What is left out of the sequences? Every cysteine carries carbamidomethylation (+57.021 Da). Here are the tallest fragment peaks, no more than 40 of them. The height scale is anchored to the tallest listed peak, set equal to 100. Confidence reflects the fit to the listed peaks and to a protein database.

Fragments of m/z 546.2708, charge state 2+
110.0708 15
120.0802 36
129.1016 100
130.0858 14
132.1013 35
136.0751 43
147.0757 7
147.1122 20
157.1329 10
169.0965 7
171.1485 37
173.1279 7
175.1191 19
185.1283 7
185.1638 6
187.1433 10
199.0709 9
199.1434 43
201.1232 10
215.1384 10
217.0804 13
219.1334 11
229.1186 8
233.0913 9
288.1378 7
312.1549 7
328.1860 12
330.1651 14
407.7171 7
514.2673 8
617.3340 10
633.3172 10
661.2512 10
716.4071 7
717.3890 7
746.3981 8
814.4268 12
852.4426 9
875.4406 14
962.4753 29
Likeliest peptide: YNPALEAEGK 90%
Precursor mass error: -2.2 ppm; Matched intensity: 31%; Bonds covered: 3 of 9
Peak labels: 129.1016 -> y1-H2O; 136.0751 -> Imm-Y; 147.1122 -> y1; 130.0858 -> y1-NH3; 814.4268 -> y8; 407.7171 -> y8^2; 717.3890 -> y7

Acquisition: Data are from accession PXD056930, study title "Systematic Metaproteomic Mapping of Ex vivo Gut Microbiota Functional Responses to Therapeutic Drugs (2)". The sample: organism: human gut metagenome; material: feces (ex vivo cultured gut microbiota). The protease here was trypsin. Acquisition: HCD on Orbitrap Exploris 480.